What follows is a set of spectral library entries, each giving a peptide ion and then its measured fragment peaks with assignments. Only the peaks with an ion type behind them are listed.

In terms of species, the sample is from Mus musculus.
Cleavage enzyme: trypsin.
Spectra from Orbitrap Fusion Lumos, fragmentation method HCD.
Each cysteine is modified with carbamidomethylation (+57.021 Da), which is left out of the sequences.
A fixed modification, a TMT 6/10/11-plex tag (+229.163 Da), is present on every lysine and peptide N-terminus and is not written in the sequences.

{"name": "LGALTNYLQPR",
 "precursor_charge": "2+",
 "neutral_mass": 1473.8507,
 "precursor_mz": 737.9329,
 "mzs": [136.076, 158.092, 175.119, 230.170, 242.149, 255.145, 272.172, 315.259, 343.254, 383.205, 400.276, 443.319, 471.313, 556.404, 584.397, 667.434, 676.377, 685.445, 729.420, 771.494, 781.477, 790.419, 799.488, 891.468, 934.556, 962.551, 1004.553, 1075.634, 1132.611, 1203.694],
 "intensities": [0.19, 0.05, 0.14, 1.00, 0.05, 0.19, 0.17, 0.22, 0.21, 0.03, 0.19, 0.05, 0.18, 0.05, 0.19, 0.06, 0.07, 0.10, 0.06, 0.04, 0.05, 0.07, 0.41, 0.10, 0.15, 0.36, 0.11, 0.12, 0.53, 0.10],
 "annotation": ["Imm-Y", "y1-NH3", "y1", "whole tag", "GAL internal", "y2-NH3", "y2", "a1", "b1", "y3-NH3", "b2", "a3", "b3", "a4", "b4", "b5-H2O", "y5", "b5", "prec-NH3^2", "a6", "b6-H2O", "y6", "b6", "y7", "a7", "b7", "y8", "b8", "y10", "b9"]}
Confidence: 0.99

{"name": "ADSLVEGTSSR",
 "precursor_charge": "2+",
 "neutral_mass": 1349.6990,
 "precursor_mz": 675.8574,
 "mzs": [157.108, 158.092, 175.119, 229.118, 230.170, 245.124, 262.151, 273.212, 301.207, 332.156, 349.183, 416.234, 475.271, 489.242, 490.226, 503.266, 507.252, 588.355, 598.339, 616.350, 619.268, 636.295, 666.852, 687.424, 715.419, 735.363, 816.467, 844.461, 848.447, 901.482, 917.467, 935.478, 974.535, 984.518, 1002.531, 1032.497, 1033.477, 1050.505, 1071.552, 1089.562],
 "intensities": [0.03, 0.12, 0.32, 0.03, 0.56, 0.14, 0.07, 0.14, 0.16, 0.08, 0.05, 0.56, 0.06, 0.05, 0.05, 0.31, 0.53, 0.19, 0.05, 0.70, 0.04, 0.13, 0.44, 0.10, 0.66, 0.20, 0.08, 0.54, 0.11, 0.23, 0.12, 1.00, 0.07, 0.11, 0.13, 0.06, 0.04, 0.38, 0.05, 0.09],
 "annotation": ["y1-H2O", "y1-NH3", "y1", "VE internal", "whole tag", "y2-NH3", "y2", "a1", "b1", "y3-NH3", "y3", "b2", "a3", "y5-H2O", "y5-NH3", "b3", "y5", "a4", "b4-H2O", "b4", "y6-NH3", "y6", "prec-H2O^2", "a5", "b5", "y7", "a6", "b6", "y8", "b7", "y9-H2O", "y9", "a8", "b8-H2O", "b8", "y10-H2O", "y10-NH3", "y10", "b9-H2O", "b9"]}
Confidence: 0.99

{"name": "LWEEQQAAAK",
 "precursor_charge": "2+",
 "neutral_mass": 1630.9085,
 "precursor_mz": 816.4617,
 "mzs": [230.170, 315.259, 343.254, 376.276, 447.313, 518.350, 529.334, 589.388, 630.381, 658.377, 717.447, 759.425, 787.420, 807.950, 828.479, 845.504, 887.485, 915.479, 974.549, 1015.542, 1043.537, 1103.592, 1114.573, 1185.613, 1256.649, 1289.670],
 "intensities": [1.00, 0.24, 0.37, 0.47, 0.23, 0.22, 0.15, 0.23, 0.09, 0.25, 0.12, 0.09, 0.29, 0.10, 0.07, 0.11, 0.09, 0.22, 0.13, 0.09, 0.27, 0.18, 0.18, 0.17, 0.10, 0.23],
 "annotation": ["whole tag", "a1", "b1", "y1", "y2", "y3", "b2", "y4", "a3", "b3", "y5", "a4", "b4", "prec-NH3^2", "y6-NH3", "y6", "a5", "b5", "y7", "a6", "b6", "y8", "b7", "b8", "b9", "y9"]}
Confidence: 0.99

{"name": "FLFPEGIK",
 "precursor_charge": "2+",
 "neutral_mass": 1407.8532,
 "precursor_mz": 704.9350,
 "mzs": [120.081, 199.107, 227.102, 230.170, 261.159, 284.124, 349.244, 376.276, 377.238, 386.742, 397.208, 462.328, 489.360, 490.323, 546.381, 609.396, 637.391, 657.411, 675.423, 754.466, 772.476, 835.491, 863.486, 901.534, 919.544, 920.507, 1005.596, 1032.628, 1033.592],
 "intensities": [0.02, 0.01, 0.02, 0.62, 0.01, 0.04, 0.19, 0.31, 0.62, 0.02, 0.02, 0.14, 0.05, 0.67, 0.32, 0.18, 0.47, 0.02, 0.12, 0.03, 1.00, 0.03, 0.08, 0.01, 0.35, 0.09, 0.04, 0.16, 0.05],
 "annotation": ["Imm-F", "PE-CO internal", "PE internal", "whole tag", "LF internal", "PEG internal", "a1", "y1", "b1", "y5^2", "PEGI internal", "a2", "y2", "b2", "y3", "a3", "b3", "y4-H2O", "y4", "y5-H2O", "y5", "a5", "b5", "y6-H2O", "y6", "b6", "a7", "y7", "b7"]}
Confidence: 0.99

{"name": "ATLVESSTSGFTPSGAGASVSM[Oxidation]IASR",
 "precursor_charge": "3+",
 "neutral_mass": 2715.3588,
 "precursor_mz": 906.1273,
 "mzs": [120.081, 157.097, 158.092, 175.119, 185.092, 224.102, 230.170, 242.113, 249.123, 262.151, 301.207, 306.144, 313.151, 333.188, 402.255, 487.343, 515.339, 586.412, 614.407, 616.341, 680.339, 715.409, 715.453, 743.450, 779.406, 802.441, 812.472, 830.482, 866.439, 873.478, 889.517, 899.503, 917.513, 930.499, 937.479, 990.569, 994.498, 1000.549, 1001.538, 1018.560, 1058.558, 1087.581, 1105.593, 1122.556, 1144.605, 1145.591, 1162.614, 1209.591, 1242.643, 1281.685, 1288.626, 1306.641, 1309.683, 1343.690, 1382.730, 1410.728, 1490.760],
 "intensities": [0.20, 0.04, 0.04, 0.20, 0.04, 0.04, 0.13, 0.06, 0.04, 0.04, 0.06, 0.05, 0.04, 0.04, 0.10, 0.04, 0.36, 0.05, 0.49, 0.10, 0.07, 0.06, 0.03, 0.45, 0.03, 0.14, 0.07, 0.28, 0.09, 0.09, 0.04, 0.18, 0.14, 0.25, 0.04, 0.03, 0.12, 0.10, 0.09, 0.09, 0.18, 0.08, 0.09, 0.06, 0.13, 0.22, 0.23, 0.07, 1.00, 0.08, 0.04, 0.25, 0.12, 0.13, 0.04, 0.07, 0.04],
 "annotation": ["Imm-F", "PS-CO internal", "y1-NH3", "y1", "PS internal", "PSG-H2O internal", "whole tag", "PSG internal", "FT internal", "y2", "b1", "GFT internal", "PSGA internal", "y3", "b2", "a3", "b3", "a4", "b4", "y6-CH4SO", "y6", "y7-CH4SO", "a5", "b5", "y7", "y8-CH4SO", "b6-H2O", "b6", "y8", "y9-CH4SO", "a7", "b7-H2O", "b7", "y10-CH4SO", "y9", "a8", "y10", "b8-H2O", "y11-CH4SO", "b8", "y12-CH4SO", "b9-H2O", "b9", "y12", "b10-H2O", "y13-CH4SO", "b10", "y13", "y14-CH4SO", "a11", "y14-H2O", "y14", "b11", "y15-CH4SO", "a12", "b12", "y16-CH4SO"]}
Confidence: 0.99

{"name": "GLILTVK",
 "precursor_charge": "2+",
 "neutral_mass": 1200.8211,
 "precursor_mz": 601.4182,
 "mzs": [199.180, 227.175, 230.170, 259.197, 287.191, 310.212, 328.223, 372.281, 376.276, 400.276, 475.344, 485.365, 513.360, 558.381, 576.392, 592.413, 598.449, 626.443, 671.466, 689.475, 699.496, 709.480, 727.491, 784.548, 798.564, 802.559, 808.548, 826.559, 915.642],
 "intensities": [0.03, 0.03, 0.75, 0.09, 0.41, 0.01, 0.02, 0.44, 0.68, 0.94, 0.34, 0.29, 1.00, 0.03, 0.77, 0.06, 0.08, 0.73, 0.03, 0.84, 0.06, 0.19, 0.60, 0.02, 0.08, 0.45, 0.21, 0.26, 0.13],
 "annotation": ["LI-CO internal", "LI internal", "whole tag", "a1", "b1", "ILT-H2O internal", "ILT internal", "a2", "y1", "b2", "y2", "a3", "b3", "y3-H2O", "y3", "prec-H2O^2", "a4", "b4", "y4-H2O", "y4", "a5", "b5-H2O", "b5", "y5-H2O", "a6", "y5", "b6-H2O", "b6", "y6"]}
Confidence: 0.99